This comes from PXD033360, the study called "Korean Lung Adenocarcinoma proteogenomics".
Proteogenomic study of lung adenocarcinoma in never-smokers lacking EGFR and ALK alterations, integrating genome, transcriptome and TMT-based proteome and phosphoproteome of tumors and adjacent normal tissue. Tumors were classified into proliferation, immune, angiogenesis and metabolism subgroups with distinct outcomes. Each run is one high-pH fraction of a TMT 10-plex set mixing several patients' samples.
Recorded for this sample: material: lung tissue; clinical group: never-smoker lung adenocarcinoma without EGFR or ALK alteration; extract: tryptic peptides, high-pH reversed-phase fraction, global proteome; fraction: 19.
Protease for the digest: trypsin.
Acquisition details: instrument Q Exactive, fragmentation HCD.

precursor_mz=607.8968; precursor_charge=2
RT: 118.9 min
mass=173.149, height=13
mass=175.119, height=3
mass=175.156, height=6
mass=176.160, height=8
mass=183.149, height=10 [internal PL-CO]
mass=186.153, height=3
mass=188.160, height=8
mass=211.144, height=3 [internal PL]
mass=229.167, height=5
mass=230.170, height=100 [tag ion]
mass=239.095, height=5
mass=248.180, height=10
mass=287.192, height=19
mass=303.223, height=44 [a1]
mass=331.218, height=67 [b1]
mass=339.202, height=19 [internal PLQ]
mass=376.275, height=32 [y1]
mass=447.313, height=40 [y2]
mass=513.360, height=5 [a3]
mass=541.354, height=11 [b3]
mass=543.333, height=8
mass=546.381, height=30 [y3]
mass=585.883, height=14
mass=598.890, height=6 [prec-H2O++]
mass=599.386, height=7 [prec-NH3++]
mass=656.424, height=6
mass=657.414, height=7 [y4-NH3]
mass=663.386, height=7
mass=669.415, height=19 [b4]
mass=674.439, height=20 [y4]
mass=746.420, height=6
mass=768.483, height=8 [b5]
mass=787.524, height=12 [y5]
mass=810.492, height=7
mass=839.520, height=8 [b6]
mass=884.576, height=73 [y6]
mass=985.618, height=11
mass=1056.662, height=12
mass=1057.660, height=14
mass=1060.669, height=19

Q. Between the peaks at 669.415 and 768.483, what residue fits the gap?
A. Spacing 99.068 -> valine (V), residue mass 99.068.

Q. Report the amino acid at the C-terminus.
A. The residue is lysine (K).

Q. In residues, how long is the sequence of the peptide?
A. Peptide length = 7 residues.

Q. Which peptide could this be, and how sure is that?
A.
#1 [TMT6plex]-TPLQVAK[TMT6plex], probability 99%

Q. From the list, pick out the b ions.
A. b1, b3, b4, b5 and b6.

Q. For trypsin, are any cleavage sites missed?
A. No missed cleavages.

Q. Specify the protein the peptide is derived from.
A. 26S proteasome non-ATPase regulatory subunit 10 (PSMD10, O75832), residues 207 to 213.